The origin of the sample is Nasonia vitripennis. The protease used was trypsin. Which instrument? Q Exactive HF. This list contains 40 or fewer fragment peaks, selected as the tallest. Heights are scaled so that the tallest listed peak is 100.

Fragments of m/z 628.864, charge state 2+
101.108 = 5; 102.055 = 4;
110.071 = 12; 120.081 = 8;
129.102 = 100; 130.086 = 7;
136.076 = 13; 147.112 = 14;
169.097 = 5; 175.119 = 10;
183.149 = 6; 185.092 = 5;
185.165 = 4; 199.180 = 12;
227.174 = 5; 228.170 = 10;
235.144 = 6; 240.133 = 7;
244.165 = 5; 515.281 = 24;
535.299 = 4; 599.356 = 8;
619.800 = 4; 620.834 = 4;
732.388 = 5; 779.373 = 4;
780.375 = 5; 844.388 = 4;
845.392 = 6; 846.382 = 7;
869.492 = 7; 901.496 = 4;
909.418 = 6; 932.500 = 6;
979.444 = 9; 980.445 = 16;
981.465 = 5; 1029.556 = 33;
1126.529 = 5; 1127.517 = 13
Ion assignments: y1 at 147.112, y6 at 732.388, y8 at 932.500, y9 at 1029.556, y9++ at 515.281, b2 at 228.170, y1-H2O at 129.102, y1-NH3 at 130.086, a1 at 101.108
Match: KVPSITDQIQK
Estimated probability: 90%
Mods: none
Monoisotopic mass: 1255.7136 Da
Intensity explained: 49%
Cleavages seen: 4 of 10
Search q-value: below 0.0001
Protein: phenylalanine--tRNA ligase (100124102, A0A7M7G8T4)
Precursor neutral mass: 1255.713 Da
Order not shown by the fragments: K1-V2, S4-I5, T6-Q10